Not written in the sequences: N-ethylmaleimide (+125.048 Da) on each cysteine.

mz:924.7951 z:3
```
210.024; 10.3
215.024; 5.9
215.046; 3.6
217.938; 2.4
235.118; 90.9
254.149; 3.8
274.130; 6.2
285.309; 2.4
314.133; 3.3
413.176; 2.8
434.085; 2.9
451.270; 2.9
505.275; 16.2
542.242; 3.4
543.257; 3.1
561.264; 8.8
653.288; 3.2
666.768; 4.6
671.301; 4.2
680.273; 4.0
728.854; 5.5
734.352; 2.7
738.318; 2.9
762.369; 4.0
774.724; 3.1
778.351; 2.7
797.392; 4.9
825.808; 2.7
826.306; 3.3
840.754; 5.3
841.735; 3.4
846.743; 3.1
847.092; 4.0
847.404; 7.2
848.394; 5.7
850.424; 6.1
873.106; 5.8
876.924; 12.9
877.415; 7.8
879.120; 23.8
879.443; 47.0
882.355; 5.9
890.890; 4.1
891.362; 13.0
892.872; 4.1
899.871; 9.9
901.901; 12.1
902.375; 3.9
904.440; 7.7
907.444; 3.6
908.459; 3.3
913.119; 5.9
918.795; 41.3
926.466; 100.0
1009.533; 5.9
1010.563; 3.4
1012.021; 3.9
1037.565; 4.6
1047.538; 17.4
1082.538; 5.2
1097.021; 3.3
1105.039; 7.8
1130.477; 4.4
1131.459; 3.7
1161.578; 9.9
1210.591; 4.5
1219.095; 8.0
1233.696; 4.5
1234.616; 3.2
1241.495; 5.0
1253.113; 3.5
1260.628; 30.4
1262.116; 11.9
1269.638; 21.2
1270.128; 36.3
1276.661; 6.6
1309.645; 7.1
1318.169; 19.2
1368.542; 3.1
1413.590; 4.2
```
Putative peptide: HPTDLDASKITHGQFDERYVLSSR
Estimated confidence: probable, 90%
Theoretical neutral mass: 2771.3627 Da; Bond coverage: 11 of 23; Precursor neutral mass: 2771.363 Da
Peak annotations:
1009.533  y8
505.275  y8++
728.854  y12++
797.392  y13++
904.440  y15++
1012.021  y17++
1047.538  y18++
1105.039  y19++
1161.578  y20++
1219.095  y21++
1269.638  y22++
1318.169  y23++
235.118  b2
1210.591  y21-NH3++
1260.628  y22-H2O++
1309.645  y23-NH3++
918.795  precursor-H2O+++
314.133  internal PTD
542.242  internal PTDLD

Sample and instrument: The sample was taken from Rattus norvegicus. Conditions of this sample: material: cardiac mitochondria; treatment: ex vivo ischemia-reperfusion; medium: hyperglycemic Krebs-Henseleit buffer. Protease: trypsin. Acquisition was done on Q Exactive HF.